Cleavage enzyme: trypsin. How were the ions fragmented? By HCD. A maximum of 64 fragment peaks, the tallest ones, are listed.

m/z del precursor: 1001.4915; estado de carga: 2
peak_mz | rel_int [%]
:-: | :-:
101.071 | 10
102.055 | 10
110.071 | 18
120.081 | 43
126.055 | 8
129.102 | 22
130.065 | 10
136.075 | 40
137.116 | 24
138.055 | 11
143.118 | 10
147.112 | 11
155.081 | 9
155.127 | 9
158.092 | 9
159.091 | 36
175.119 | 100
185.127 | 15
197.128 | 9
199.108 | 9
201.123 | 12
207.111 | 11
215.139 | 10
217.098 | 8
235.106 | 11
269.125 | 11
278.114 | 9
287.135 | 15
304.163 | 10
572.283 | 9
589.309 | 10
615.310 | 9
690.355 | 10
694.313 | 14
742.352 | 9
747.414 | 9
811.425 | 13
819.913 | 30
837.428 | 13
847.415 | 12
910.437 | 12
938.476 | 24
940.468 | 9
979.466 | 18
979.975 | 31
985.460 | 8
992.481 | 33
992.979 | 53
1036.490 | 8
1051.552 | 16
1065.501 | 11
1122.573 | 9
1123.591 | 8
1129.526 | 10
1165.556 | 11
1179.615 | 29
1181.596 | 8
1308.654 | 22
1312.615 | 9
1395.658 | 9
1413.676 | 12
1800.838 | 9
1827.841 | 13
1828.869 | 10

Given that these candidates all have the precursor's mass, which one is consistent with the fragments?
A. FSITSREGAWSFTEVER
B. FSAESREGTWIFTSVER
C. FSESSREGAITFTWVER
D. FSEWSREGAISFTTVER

Select C (FSESSREGAITFTWVER).

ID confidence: 99%
What each peak is:
Imm-E 102.055
Imm-F 120.081
y_1-NH3 158.092
Imm-W 159.091
y_1 175.119
int. AI 185.127
int. IT-H2O 197.128
a_2 207.111
int. IT 215.139
b_2-H2O 217.098
b_2 235.106
y_2-NH3 287.135
y_2 304.163
y_4-NH3 572.283
y_4 589.309
y_5 690.355
b_6 694.313
y_14++ 819.913
y_6 837.428
y_7 938.476
parent-H2O++ 992.481
parent-NH3++ 992.979
y_8 1051.552
y_9 1122.573
b_11 1165.556
y_10 1179.615
y_11 1308.654
b_12 1312.615
b_13-H2O 1395.658
b_13 1413.676
b_16 1827.841